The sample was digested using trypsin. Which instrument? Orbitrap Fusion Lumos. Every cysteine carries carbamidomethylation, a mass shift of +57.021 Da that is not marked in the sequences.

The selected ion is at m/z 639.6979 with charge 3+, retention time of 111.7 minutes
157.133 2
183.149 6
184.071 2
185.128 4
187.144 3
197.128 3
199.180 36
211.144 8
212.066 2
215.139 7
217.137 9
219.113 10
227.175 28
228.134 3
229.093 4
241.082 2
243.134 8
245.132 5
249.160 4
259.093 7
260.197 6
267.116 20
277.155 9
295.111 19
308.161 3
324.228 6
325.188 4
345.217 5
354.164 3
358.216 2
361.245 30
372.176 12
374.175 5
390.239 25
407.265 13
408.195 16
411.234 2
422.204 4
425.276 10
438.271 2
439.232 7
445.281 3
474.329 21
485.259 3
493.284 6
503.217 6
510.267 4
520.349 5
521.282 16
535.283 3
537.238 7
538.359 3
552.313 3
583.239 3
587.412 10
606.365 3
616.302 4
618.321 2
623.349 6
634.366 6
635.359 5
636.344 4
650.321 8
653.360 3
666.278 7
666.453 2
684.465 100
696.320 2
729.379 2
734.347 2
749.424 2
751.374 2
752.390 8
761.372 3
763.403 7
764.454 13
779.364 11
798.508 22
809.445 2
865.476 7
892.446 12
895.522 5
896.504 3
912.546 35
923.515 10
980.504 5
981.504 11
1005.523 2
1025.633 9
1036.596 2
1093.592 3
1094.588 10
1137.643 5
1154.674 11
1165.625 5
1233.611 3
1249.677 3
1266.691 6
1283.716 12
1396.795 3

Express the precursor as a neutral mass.
Evaluating 3 × (m/z − 1.00728) gives 1916.072 Da.

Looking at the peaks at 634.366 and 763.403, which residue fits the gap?
The gap amounts to 129.037; the matching residue is glutamate (E) at residue mass 129.043.

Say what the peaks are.
183.15 = internal PL-CO; 187.14 = internal IT-CO; 197.13 = internal IT-H2O; 199.18 = a2+; 211.14 = internal PL; 215.14 = internal IT; 217.14 = internal MI-CO; 227.18 = b2+; 228.13 = internal IN; 229.09 = internal NN; 241.08 = internal EE-H2O; 243.13 = internal IE; 245.13 = internal MI; 249.16 = internal LY-CO; 259.09 = internal EE; 260.20 = y2+; 267.12 = internal YM-CO; 277.16 = internal LY; 295.11 = internal YM; 324.23 = internal PLI; 325.19 = internal NPL; 354.16 = internal IEE-H2O; 361.25 = y3+; 372.18 = internal IEE; 374.18 = internal MIE; 390.24 = b3+; 408.20 = internal LYM; 425.28 = internal PLIT; 438.27 = internal NPLI; 474.33 = y4+; 485.26 = internal IEEI; 493.28 = a4+; 503.22 = internal MIEE; 521.28 = b4+; 537.24 = internal YMIE; 538.36 = internal PLITI; 587.41 = y5+; 606.37 = a5+; 634.37 = b5+; 666.45 = y6-H2O+; 684.47 = y6+; 763.40 = b6+; 798.51 = y7+; 892.45 = b7+; 895.52 = y8-NH3+; 912.55 = y8+; 1005.52 = b8+; 1025.63 = y9+; 1137.64 = y10-NH3+; 1154.67 = y10+; 1233.61 = b10+; 1266.69 = y11-NH3+; 1283.72 = y11+; 1396.80 = y12+

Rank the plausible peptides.
1) ILYMIEEINNPLITIK: almost certain, 99%
Probably co-isolated: LALDLEIATYR [z=2] - 185.13 = b2+; 439.23 = y3+; 510.27 = y4+; 623.35 = y5+; 752.39 = y6+; 865.48 = y7+; 980.50 = y8+; 1093.59 = y9+